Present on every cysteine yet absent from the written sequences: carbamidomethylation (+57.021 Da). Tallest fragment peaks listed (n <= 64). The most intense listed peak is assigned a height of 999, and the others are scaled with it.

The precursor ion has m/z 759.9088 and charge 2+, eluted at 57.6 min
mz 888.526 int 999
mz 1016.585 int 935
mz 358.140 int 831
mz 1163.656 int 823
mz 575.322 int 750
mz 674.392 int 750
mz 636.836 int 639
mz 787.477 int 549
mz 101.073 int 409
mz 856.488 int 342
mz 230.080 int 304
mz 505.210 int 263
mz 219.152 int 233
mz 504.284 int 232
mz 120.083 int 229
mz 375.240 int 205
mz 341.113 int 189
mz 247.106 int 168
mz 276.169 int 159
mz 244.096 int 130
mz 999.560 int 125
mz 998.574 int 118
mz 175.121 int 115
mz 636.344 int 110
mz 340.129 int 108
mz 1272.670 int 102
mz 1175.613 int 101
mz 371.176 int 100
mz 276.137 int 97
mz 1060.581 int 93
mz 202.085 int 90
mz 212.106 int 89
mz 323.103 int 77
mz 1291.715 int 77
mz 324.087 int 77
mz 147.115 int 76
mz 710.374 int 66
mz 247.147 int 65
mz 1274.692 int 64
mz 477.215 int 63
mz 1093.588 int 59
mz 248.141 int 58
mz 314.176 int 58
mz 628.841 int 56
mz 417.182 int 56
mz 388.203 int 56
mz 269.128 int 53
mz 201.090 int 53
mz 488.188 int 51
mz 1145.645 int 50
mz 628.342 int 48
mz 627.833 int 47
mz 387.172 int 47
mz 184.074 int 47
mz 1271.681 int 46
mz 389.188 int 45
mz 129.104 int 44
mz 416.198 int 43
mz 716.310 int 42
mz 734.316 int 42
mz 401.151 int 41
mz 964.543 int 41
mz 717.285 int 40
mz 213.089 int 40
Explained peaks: 147.115 = y1+; 856.488 = y7+; 1060.581 = y9+; 1175.613 = y10+; 1272.670 = y11+; 636.836 = y11++; 710.374 = y12++; 247.147 = b2+; 129.104 = y1-H2O+; 627.833 = y11-H2O++; 219.152 = a2+; 101.073 = immonium Q; 120.083 = immonium F
What it could be:
1. VFPN[+0.9840]GFPQELLEK (99%)
Mods: deamidation on N4
Theoretical neutral mass: 1517.7766 Da
Bonds covered: 6 of 12
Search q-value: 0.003
Protein: Phosphopentomutase (deoB, A0AAW9K3T7)
Location: 101-113
Species: Carnobacterium maltaromaticum
Observed mass: 1517.803 Da
Residues whose order the peaks leave open: G5-F6, P7-E12

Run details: The sample: material: bacterial cells; medium: meat simulation medium; time: exponential growth phase. Digestion was done with trypsin. Precursors were fragmented using HCD; instrument: Q Exactive HF-X.